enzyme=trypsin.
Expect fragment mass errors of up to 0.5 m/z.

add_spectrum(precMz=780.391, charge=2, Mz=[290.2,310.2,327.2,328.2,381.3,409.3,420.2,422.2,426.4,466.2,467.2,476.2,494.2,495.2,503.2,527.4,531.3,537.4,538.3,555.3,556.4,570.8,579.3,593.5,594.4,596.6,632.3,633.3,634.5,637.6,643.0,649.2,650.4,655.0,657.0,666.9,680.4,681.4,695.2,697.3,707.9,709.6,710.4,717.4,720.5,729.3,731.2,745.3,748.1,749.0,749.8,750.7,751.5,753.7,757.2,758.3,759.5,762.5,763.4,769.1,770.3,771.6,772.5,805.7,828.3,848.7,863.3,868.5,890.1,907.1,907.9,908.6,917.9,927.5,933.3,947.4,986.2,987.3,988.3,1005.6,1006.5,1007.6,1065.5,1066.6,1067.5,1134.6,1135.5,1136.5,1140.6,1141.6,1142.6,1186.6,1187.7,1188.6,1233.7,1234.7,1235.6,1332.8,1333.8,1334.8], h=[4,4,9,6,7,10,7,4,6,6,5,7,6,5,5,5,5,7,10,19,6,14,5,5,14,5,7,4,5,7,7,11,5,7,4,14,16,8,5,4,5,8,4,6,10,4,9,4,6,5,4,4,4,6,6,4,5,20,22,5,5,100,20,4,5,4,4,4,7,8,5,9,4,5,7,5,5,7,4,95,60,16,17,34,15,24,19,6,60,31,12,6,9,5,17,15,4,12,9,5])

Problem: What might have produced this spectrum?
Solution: QVVVEPSTAGTAGMGR - 0.99

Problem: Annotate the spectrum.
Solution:
b3-NH3 310.2
b3 327.2
b4-NH3 409.3
y4 420.2
b4 426.4
a5 527.4
b5-H2O 537.4
b5-NH3 538.3
b5 555.3
b5 iso1 556.4
y7-NH3 632.3
b6-H2O 634.5
y7 649.2
y7 iso1 650.4
y14²⁺ 666.9
y8 720.5
precursor-H2O²⁺ 771.6
y10 908.6
y11 1005.6
y11 iso1 1006.5
y12 1134.6
y12 iso1 1135.5
b12 1140.6
b12 iso1 1141.6
y13 1233.7
y13 iso1 1234.7
y14 1332.8
y14 iso1 1333.8

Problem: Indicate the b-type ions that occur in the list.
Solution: b3, b4, b5 and b12.

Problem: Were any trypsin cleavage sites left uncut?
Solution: None.

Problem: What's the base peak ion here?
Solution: m/z 771.6: precursor-H2O²⁺, the whole peptide after loss of water.